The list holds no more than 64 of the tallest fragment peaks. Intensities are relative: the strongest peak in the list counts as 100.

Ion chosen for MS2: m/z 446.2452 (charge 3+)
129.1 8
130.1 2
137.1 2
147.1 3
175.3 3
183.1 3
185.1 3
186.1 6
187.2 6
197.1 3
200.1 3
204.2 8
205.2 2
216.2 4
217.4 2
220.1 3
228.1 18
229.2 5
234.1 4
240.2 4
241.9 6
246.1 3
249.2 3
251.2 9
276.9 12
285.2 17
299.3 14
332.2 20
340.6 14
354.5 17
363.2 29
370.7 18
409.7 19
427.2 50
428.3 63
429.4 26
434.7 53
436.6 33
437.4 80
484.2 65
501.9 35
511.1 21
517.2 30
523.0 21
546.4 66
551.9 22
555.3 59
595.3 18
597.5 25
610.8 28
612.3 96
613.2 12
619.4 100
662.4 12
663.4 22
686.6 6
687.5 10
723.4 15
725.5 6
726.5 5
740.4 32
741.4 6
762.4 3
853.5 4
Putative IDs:
1) VKQQLQQSSYK (confidence 95%)
Elemental formula: C58H97N17O19
Cleavages seen: 5 of 10
Protein: Iron uptake regulatory protein (NWMN_1406, A0A0H3KGM3)
Location: 8-18
Peak identities:
129.1 8 y1-18
130.1 2 ?
137.1 2 ?
147.1 3 y1
175.3 3 ?
183.1 3 ?
185.1 3 ?
186.1 6 ?
187.2 6 ?
197.1 3 ?
200.1 3 a2
204.2 8 ?
205.2 2 ?
216.2 4 ?
217.4 2 ?
220.1 3 ?
228.1 18 b2
229.2 5 ?
234.1 4 ?
240.2 4 ?
241.9 6 ?
246.1 3 ?
249.2 3 ?
251.2 9 ?
276.9 12 ?
285.2 17 ?
299.3 14 b5(2+)
332.2 20 ?
340.6 14 ?
354.5 17 ?
363.2 29 b6(2+)
370.7 18 y6(2+)
409.7 19 ?
427.2 50 y7(2+) or b7(2+)
428.3 63 ?
429.4 26 ?
434.7 53 ?
436.6 33 ?
437.4 80 ?
484.2 65 y4 or b4
501.9 35 ?
511.1 21 ?
517.2 30 ?
523.0 21 ?
546.4 66 ?
551.9 22 ?
555.3 59 y9(2+)
595.3 18 ?
597.5 25 b5
610.8 28 ?
612.3 96 y5
613.2 12 y5+i
619.4 100 y10(2+)
662.4 12 ?
663.4 22 ?
686.6 6 ?
687.5 10 ?
723.4 15 ?
725.5 6 b6
726.5 5 ?
740.4 32 y6
741.4 6 y6+i
762.4 3 ?
853.5 4 ?

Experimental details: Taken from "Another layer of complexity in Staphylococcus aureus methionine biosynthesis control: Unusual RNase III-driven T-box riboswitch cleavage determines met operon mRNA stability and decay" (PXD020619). The specimen is from Staphylococcus aureus subsp. aureus str. Newman. Conditions of this sample: strain: Newman; material: cells; medium: chemically defined medium without methionine; treatment: methionine addition after methionine deprivation; dose: 10 mM methionine. The protein sample was treated with trypsin for digestion. Fragments were measured at unit resolution, so match them within 0.5 m/z.